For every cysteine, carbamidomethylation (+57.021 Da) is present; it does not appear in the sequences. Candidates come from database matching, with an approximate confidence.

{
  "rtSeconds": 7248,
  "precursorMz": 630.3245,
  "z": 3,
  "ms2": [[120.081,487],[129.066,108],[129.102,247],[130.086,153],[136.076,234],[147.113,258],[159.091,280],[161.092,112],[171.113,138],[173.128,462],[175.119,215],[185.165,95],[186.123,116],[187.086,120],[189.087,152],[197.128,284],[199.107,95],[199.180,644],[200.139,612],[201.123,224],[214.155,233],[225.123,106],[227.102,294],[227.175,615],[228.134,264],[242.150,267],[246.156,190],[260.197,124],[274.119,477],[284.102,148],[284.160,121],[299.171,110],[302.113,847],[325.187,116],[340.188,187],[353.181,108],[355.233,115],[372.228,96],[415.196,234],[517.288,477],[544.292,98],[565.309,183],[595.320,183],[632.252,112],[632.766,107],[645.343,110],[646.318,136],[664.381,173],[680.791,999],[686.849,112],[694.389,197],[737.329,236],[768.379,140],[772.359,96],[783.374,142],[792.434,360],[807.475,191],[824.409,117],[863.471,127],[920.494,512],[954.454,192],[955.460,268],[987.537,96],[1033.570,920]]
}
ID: QIGAFSEGINNLTHM(ox)LK (confidence 90%)
Mass error: +0.2 ppm; Intensity explained: 16%; Cleavages seen: 7 of 16; Protein match: Liprin-beta-1 (PPFIBP1, Q86W92); Observed mass: 1887.952 Da; Order not shown by the fragments: Q1-I2, A4-F5, S6-L12, H14-M15
Assignments: 120.081 imm. F, 129.102 y1-H2O, 130.086 y1-NH3, 147.113 y1, 214.155 a2, 225.123 b2-NH3, 242.150 b2, 260.197 y2, 299.171 b3, 353.181 b4-NH3, 544.292 y4, 645.343 y5, 686.849 y12++, 772.359 b8-H2O, 824.409 y15++

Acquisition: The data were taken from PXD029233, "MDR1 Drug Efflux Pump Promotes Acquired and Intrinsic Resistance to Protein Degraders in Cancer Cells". Biological source: Homo sapiens. Sample details: strain: SUM159; material: cancer cells; resistance: MZ1-resistant; extract: total proteome. Protease used: trypsin. Peptides were fragmented with HCD.